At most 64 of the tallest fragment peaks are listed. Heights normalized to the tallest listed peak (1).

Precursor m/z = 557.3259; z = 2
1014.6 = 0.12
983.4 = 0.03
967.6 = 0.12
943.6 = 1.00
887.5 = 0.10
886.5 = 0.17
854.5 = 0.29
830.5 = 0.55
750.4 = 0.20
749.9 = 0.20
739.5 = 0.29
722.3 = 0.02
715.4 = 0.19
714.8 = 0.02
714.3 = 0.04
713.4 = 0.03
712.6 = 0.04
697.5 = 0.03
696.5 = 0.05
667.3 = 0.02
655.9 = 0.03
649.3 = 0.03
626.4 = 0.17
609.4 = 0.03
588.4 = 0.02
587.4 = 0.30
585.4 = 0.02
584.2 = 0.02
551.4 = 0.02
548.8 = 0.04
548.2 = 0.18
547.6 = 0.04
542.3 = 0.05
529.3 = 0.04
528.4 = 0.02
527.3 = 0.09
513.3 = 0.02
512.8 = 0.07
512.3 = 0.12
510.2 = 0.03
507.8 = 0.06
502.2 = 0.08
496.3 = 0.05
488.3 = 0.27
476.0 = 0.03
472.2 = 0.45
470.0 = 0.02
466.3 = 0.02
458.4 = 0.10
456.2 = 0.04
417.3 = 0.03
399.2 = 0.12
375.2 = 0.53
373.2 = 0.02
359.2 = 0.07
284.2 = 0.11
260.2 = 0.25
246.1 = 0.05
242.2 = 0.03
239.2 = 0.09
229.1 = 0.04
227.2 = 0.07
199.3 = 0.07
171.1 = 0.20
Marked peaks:
y(2) +LK	260.2
y(3) +D	375.2
y(4) +I	488.3
y(5) +V	587.4
y(6) +Q	715.4
y(7) +D	830.5
y(8) +L	943.6
y(8)++	472.2
y(9) +A	1014.6
y(9)++	507.8
b(2) +VA	171.1
b(3) +L	284.2
b(4) +D	399.2
b(5) +Q	527.3
b(6) +V	626.4
b(7) +I	739.5
b(8) +D	854.5
b(9) +L	967.6
y(2)-H2O	242.2
b(5)-NH3	510.2
b(6)-NH3	609.4
parent-H2O++	548.2
b(5) isotope	528.4
y(5) isotope	588.4
Leading candidate: VALDQVIDLK
Confidence in the match: almost certain, 99%
Modified residues: none
Monoisotopic mass: 1112.6441 Da
Explained intensity: 71%
Bond coverage: 9 of 9
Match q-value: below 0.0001
Protein match: CobW C-terminal domain-containing protein (AB1Y20_004920, A0AB34IY23)
Location: 200-209
Species: Prymnesium parvum
Observed mass: 1112.637 Da

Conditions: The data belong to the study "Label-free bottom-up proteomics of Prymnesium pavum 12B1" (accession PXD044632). The sample was sourced from Prymnesium parvum. Recorded for this sample: strain: 12B1; material: lyophilized cell pellet; extract: tryptic peptides (urea/SDS lysate). Digestion: trypsin. Spectra from Orbitrap Fusion, fragmentation method CID. Low-resolution MS/MS; allow 0.5 m/z on fragment masses.